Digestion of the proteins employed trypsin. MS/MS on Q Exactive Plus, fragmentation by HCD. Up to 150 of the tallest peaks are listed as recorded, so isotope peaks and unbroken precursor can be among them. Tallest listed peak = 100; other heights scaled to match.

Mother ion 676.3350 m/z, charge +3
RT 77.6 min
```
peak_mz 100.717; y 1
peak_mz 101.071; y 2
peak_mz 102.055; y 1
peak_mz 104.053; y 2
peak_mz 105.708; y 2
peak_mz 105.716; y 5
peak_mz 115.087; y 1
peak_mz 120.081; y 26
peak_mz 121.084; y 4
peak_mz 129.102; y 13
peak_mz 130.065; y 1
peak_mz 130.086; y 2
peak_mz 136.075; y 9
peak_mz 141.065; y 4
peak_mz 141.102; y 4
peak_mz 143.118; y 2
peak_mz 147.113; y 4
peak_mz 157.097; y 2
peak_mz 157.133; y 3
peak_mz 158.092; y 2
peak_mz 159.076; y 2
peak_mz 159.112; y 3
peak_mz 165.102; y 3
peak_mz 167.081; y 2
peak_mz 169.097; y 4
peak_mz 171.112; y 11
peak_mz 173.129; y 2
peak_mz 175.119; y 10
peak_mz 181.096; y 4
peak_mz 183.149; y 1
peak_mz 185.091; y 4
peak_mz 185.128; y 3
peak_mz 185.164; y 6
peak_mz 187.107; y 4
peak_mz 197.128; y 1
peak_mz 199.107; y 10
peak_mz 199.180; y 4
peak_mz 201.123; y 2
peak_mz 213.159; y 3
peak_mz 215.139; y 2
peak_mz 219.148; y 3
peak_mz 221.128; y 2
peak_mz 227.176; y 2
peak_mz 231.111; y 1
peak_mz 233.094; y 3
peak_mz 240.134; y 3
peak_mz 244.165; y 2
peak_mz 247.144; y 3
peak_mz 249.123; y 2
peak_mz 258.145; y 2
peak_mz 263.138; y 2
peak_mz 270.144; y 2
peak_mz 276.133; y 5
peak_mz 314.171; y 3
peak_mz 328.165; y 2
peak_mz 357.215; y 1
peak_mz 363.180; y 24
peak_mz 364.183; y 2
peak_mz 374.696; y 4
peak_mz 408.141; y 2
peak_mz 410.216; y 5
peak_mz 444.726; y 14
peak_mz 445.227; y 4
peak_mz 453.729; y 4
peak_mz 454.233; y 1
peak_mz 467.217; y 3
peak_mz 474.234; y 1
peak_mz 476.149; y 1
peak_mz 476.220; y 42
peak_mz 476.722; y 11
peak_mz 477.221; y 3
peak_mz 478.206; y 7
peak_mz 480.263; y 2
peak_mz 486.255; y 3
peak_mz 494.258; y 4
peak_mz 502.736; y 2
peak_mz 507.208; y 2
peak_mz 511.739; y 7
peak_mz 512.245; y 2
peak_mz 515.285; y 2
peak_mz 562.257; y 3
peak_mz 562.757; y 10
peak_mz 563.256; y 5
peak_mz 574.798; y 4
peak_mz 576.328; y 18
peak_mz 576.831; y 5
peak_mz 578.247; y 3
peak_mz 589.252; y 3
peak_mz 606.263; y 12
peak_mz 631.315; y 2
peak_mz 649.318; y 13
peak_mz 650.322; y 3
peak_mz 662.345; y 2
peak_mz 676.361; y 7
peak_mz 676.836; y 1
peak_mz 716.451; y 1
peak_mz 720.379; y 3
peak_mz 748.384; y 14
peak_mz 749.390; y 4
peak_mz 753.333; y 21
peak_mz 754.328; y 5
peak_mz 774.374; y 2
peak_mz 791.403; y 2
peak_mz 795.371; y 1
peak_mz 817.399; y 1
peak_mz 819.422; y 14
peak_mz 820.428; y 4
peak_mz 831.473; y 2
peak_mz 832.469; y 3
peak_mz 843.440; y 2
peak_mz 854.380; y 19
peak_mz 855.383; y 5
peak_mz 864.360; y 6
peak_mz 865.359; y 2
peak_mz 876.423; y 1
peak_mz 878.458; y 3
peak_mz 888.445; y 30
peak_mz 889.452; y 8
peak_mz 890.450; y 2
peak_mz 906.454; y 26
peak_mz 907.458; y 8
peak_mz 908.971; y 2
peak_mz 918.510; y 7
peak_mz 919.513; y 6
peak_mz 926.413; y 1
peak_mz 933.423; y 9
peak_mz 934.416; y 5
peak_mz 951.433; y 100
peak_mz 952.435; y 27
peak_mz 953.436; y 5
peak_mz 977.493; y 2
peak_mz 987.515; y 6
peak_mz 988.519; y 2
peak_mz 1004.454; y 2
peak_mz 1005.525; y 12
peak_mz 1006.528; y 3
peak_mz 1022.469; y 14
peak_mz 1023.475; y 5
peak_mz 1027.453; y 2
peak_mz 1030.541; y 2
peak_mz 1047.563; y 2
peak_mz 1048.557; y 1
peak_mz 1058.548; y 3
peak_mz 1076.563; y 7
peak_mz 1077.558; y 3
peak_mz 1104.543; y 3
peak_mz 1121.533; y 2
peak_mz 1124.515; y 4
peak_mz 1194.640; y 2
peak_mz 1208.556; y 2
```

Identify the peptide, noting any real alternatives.
1. KIDEYVASVAPTFQDGMR, probability 99%

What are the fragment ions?
175.119 = y1, 363.180 = y3, 478.206 = y4, 606.263 = y5, 753.333 = y6, 854.380 = y7, 951.433 = y8, 476.220 = y8(2+), 1022.469 = y9, 511.739 = y9(2+), 1121.533 = y10, 357.215 = b3, 486.255 = b4, 649.318 = b5, 748.384 = b6, 374.696 = b6(2+), 819.422 = b7, 410.216 = b7(2+), 906.454 = b8, 453.729 = b8(2+), 1005.525 = b9, 1076.563 = b10, 158.092 = y1-NH3, 933.423 = y8-H2O, 467.217 = y8-H2O(2+), 1004.454 = y9-H2O, 502.736 = y9-H2O(2+), 888.445 = b8-H2O, 444.726 = b8-H2O(2+), 987.515 = b9-H2O, 494.258 = b9-H2O(2+), 1058.548 = b10-H2O, 878.458 = a8, 1048.557 = a10, 141.065 = internal-AS-H2O, 141.102 = internal-AP-CO, 143.118 = internal-VA-CO, 159.076 = internal-AS, 159.112 = internal-SV-CO, 169.097 = internal-AP, 171.112 = internal-VA, 181.096 = internal-PT-H2O, 187.107 = internal-SV, 199.107 = internal-PT, 221.128 = internal-TF-CO, 231.111 = internal-TF-H2O, 240.134 = internal-VAS-H2O, 249.123 = internal-TF, 258.145 = internal-VAS, 263.138 = internal-YV, 270.144 = internal-APT, 276.133 = internal-FQ, 408.141 = internal-DEY, 474.234 = internal-PTFQ, 507.208 = internal-DEYV, 101.071 = imm Q, 102.055 = imm E, 104.053 = imm M, 120.081 = imm F, 136.075 = imm Y, 121.084 = imm F iso1, 364.183 = y3 iso1, 445.227 = b8-H2O(2+) iso1, 454.233 = b8(2+) iso1, 476.722 = y8(2+) iso1, 477.221 = y8(2+) iso2, 512.245 = y9(2+) iso1, 650.322 = b5 iso1, 749.390 = b6 iso1, 820.428 = b7 iso1, 855.383 = y7 iso1, 889.452 = b8-H2O iso1, 890.450 = b8-H2O iso2, 907.458 = b8 iso1, 952.435 = y8 iso1, 953.436 = y8 iso2, 988.519 = b9-H2O iso1, 1006.528 = b9 iso1, 1023.475 = y9 iso1, 1077.558 = b10 iso1

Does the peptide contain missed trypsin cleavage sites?
Missed after K1; count 1.

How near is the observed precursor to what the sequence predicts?
The computed m/z is 676.3349; the error is therefore +0.1 ppm.

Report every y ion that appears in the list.
y1, y3, y4, y5, y6, y7, y8, y9 and y10.

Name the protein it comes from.
Uncharacterized protein (Mp_3g21250, A0AAF6B364), residues 417 to 434 (other genes whose proteins hold it: 1).